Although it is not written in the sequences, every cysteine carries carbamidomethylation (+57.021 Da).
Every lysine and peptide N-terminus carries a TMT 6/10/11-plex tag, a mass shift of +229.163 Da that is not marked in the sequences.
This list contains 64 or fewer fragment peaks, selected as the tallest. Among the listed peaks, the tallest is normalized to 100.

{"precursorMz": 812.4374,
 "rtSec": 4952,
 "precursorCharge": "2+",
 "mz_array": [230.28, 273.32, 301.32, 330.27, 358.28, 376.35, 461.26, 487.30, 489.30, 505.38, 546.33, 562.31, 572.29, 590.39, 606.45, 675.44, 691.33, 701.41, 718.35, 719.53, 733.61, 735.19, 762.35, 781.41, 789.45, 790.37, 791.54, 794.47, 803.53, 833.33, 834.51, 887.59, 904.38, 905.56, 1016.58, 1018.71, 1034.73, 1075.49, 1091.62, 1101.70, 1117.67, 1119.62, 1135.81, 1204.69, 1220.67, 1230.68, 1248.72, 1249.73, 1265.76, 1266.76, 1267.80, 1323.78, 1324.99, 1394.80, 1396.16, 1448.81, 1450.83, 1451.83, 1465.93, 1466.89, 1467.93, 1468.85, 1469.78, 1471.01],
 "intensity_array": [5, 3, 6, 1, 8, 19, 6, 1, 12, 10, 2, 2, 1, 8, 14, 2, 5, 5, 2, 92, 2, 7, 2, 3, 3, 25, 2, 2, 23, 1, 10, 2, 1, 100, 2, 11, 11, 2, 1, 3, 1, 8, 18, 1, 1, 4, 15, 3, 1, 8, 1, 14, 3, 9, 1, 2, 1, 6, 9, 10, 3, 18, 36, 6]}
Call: AGMTEADLTEK [confident, 99%]
Calculated monoisotopic mass: 1622.8591 Da
Cleavages seen: 10 of 10
Species: Paratrimastix pyriformis
Matched peaks: y1 = 376.35; y2 = 505.38; y3 = 606.45; y4 = 719.53; y5 = 834.51; y6 = 905.56; y7 = 1034.73; y8 = 1135.81; y9 = 1266.76; y10 = 1323.78; b1 = 301.32; b2 = 358.28; b3 = 489.30; b4 = 590.39; b6 = 790.37; b8 = 1018.71; b9 = 1119.62; b10 = 1248.72; y7-H2O = 1016.58; y8-H2O = 1117.67; b9-H2O = 1101.70; b10-H2O = 1230.68; a1 = 273.32; a2 = 330.27; a3 = 461.26; a4 = 562.31; precursor-H2O^2+ = 803.53; b6 13C = 791.54; y9 13C = 1267.80

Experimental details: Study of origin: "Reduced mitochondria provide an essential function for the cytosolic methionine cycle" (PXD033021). The analysed material came from Paratrimastix pyriformis. The sample: material: cells; tmt channels: differential centrifugation subcellular fractions (LOPIT). Proteolysis: trypsin. Run on Orbitrap Fusion, fragmented with CID. Fragment m/z values are accurate only to about 0.5.